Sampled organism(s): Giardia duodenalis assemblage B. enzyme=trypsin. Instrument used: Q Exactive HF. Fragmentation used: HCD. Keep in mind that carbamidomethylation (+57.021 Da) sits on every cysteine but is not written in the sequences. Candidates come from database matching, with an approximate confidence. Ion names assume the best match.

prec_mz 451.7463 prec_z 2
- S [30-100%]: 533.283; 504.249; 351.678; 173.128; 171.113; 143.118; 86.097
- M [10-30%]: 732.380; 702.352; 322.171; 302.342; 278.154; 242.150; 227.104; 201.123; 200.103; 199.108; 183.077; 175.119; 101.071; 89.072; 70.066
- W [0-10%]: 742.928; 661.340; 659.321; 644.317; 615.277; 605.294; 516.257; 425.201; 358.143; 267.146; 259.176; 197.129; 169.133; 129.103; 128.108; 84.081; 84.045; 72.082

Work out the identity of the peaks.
{"y1 +R": 175.119, "y4 +PNF": 533.283, "y4++": 267.146, "y5 +Q": 661.340, "y6 +A": 732.380, "b2 +GL": 171.113, "b3 +A": 242.150, "y4-NH3": 516.257, "y5-NH3": 644.317, "a2": 143.118, "int AQ": 200.103, "imm P": 70.066, "imm Q-NH3": 84.045, "imm L/I": 86.097, "imm Q": 101.071}

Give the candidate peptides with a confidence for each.
GLAQPNFR (prob. 99%)